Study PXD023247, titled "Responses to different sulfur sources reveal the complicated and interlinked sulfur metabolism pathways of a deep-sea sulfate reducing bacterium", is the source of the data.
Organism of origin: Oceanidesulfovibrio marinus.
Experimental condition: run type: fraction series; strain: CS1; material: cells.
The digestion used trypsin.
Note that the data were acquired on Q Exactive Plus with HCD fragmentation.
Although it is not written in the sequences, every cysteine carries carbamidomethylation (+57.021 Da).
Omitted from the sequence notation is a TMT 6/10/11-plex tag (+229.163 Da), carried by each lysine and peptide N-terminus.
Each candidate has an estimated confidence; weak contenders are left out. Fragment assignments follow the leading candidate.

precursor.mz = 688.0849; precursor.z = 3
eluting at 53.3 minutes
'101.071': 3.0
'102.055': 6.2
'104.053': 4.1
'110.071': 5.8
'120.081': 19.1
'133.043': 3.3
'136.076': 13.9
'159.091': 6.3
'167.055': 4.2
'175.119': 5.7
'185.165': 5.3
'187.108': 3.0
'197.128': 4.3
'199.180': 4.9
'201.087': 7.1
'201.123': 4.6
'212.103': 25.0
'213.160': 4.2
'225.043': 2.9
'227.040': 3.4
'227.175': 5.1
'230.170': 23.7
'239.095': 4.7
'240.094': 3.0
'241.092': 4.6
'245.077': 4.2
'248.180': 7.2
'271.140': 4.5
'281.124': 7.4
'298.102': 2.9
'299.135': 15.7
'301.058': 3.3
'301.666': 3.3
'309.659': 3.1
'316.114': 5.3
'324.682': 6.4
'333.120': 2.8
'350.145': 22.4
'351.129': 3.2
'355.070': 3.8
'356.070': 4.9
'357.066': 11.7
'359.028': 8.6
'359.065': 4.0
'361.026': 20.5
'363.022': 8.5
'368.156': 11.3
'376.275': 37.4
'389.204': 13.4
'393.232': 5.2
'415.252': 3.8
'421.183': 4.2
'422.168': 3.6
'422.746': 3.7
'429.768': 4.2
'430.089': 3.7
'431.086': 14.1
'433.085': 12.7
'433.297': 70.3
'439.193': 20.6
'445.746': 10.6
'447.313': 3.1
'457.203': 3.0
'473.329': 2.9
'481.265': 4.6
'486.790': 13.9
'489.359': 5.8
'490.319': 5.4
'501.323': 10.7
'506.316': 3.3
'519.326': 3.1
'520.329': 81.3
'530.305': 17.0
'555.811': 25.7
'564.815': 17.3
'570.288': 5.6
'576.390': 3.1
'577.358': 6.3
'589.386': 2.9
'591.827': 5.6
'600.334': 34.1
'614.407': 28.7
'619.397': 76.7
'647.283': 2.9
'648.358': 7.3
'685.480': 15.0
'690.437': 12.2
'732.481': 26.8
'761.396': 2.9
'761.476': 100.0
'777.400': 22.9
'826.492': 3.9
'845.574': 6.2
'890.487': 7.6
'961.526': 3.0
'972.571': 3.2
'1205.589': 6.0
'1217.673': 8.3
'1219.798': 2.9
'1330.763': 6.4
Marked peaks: 120.081 -> imm(F), 185.165 -> internal IV-CO, 187.108 -> internal VS, 199.180 -> internal LI-CO, 212.103 -> internal PN, 213.160 -> internal IV, 227.175 -> internal LI, 230.170 -> intact tag, 281.124 -> internal PNS-H2O, 299.135 -> internal PNS, 376.275 -> y(1), 433.297 -> y(2), 457.203 -> internal PNSSA, 473.329 -> a(3), 501.323 -> b(3), 520.329 -> y(3), 570.288 -> internal PNSSAL, 614.407 -> b(4), 619.397 -> y(4), 732.481 -> y(5), 761.476 -> b(5), 972.571 -> b(7), 1217.673 -> b(10), 1330.763 -> b(11)
Proposed peptide: VATLFPNSSALIVSGK
Probability: 99%
Mods: only the fixed ones | Monoisotopic mass: 2061.2240 Da | Mass error: +4.3 ppm | Share of listed intensity explained: 50% | Backbone bonds with an ion: 10 of 15 | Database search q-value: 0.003 | Cleavage: one end was not made by the enzyme